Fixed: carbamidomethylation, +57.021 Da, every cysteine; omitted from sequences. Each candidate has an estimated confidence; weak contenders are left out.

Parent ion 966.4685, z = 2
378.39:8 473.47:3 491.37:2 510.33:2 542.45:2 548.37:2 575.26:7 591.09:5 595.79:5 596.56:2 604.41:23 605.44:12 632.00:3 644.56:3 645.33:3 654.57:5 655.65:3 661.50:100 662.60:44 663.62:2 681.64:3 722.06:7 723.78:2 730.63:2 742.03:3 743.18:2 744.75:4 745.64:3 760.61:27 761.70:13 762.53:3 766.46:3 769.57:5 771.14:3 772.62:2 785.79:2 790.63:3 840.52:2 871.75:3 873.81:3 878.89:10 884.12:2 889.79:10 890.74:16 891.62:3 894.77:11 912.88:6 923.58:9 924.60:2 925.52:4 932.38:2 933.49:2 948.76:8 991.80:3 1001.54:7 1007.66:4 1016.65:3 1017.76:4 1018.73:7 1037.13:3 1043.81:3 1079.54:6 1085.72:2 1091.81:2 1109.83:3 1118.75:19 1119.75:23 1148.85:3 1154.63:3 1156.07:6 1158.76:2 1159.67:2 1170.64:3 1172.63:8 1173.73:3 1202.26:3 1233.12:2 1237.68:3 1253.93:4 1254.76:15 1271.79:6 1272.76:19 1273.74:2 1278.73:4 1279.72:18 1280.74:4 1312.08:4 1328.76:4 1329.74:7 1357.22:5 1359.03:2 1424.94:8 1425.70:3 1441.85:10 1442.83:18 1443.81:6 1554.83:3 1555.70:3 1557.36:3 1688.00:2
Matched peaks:
604.41,y5+
661.50,y6+
760.61,y7+
889.79,y8+
1017.76,y9+
1118.75,y10+
1278.73,y11+
1441.85,y12+
1554.83,y13+
378.39,b3+
491.37,b4+
654.57,b5+
1172.63,b9+
1271.79,b10+
1328.76,b11+
644.56,y6-NH3+
473.47,b4-H2O+
1154.63,b9-H2O+
1254.76,b10-NH3+
605.44,y5+ isotope
662.60,y6+ isotope
761.70,y7+ isotope
1173.73,b9+ isotope
1555.70,y13+ isotope
Proposed peptides:
1. TYLIYCTQEVGPNFAR (secure)
Calculated mass: 1930.9247 Da | Mass error: -1.2 ppm | Share of listed intensity explained: 48% | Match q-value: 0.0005 | Measured neutral mass: 1930.922 Da | Order not fixed by the main ion series: T1-L3, P12-R16

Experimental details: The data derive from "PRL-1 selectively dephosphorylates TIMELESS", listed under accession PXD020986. Species: Drosophila melanogaster. Conditions of this sample: strain: S2; material: cells, immunoprecipitated gel band. The peptides come from proteins digested with trypsin. The peptide ions were fragmented by CID; the mass spectrometer was LTQ Orbitrap Elite. Low-resolution MS/MS; allow 0.5 m/z on fragment masses.